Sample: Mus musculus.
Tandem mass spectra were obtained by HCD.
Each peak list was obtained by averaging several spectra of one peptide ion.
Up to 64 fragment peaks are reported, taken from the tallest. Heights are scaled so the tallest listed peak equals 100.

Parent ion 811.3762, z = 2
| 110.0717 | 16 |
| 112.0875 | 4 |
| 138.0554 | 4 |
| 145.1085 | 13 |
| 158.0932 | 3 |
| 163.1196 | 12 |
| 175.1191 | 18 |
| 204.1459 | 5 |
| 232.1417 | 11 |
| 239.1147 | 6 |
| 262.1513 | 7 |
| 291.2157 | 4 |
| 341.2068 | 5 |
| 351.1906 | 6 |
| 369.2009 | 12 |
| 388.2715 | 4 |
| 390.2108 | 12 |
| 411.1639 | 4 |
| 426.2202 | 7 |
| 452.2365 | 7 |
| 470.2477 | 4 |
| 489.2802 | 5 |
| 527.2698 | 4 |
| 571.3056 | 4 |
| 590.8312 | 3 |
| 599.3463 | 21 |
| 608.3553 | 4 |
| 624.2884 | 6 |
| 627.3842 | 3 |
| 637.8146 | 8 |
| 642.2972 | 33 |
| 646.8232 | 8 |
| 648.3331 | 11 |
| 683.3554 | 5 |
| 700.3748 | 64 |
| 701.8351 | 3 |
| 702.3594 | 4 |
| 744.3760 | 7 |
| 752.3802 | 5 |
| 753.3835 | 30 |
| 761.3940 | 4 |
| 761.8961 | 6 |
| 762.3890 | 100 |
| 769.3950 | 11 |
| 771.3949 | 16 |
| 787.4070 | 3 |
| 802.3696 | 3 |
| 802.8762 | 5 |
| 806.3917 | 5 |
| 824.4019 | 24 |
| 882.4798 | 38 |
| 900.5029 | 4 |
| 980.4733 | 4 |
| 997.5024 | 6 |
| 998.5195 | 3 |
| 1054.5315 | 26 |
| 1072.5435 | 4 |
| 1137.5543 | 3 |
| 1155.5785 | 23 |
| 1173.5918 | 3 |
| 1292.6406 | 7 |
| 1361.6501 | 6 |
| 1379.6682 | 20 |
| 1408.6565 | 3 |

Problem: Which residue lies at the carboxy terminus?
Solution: Arginine, R.

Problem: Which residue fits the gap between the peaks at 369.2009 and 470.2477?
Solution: The gap is 101.0468, which matches threonine (T), residue mass 101.0477.

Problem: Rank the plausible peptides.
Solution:
* [iTRAQ4plex]-SHTGDLS[Phospho]PNVQSR 99%

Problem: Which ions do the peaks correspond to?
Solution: 175.1191 = y_1; 262.1513 = y_2; 390.2108 = y_3; 489.2802 = y_4; 700.3748 = y_6; 232.1417 = b_1; 369.2009 = b_2; 470.2477 = b_3; 527.2698 = b_4; 642.2972 = b_5; 158.0932 = y_1-NH3; 769.3950 = y_7-H3PO4; 882.4798 = y_8-H3PO4; 997.5024 = y_9-H3PO4; 1054.5315 = y_10-H3PO4; 1155.5785 = y_11-H3PO4; 1292.6406 = y_12-H3PO4; 646.8232 = y_12-H3PO4(2+); 351.1906 = b_2-H2O; 452.2365 = b_3-H2O; 624.2884 = b_5-H2O; 824.4019 = b_7-H3PO4; 204.1459 = a_1; 341.2068 = a_2; 762.3890 = parent-H3PO4(2+); 802.3696 = parent-H2O(2+); 239.1147 = internal-HT; 411.1639 = internal-HTGD; 110.0717 = H immonium; 112.0875 = R-NH3 immonium; 145.1085 = intact tag; 802.8762 = parent-H2O(2+)+i; 998.5195 = y_9-H3PO4+i

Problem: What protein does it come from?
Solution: Arf-GAP with SH3 domain, ANK repeat and PH domain-containing protein 1 (Asap1, Q9QWY8), residues 1039 to 1051.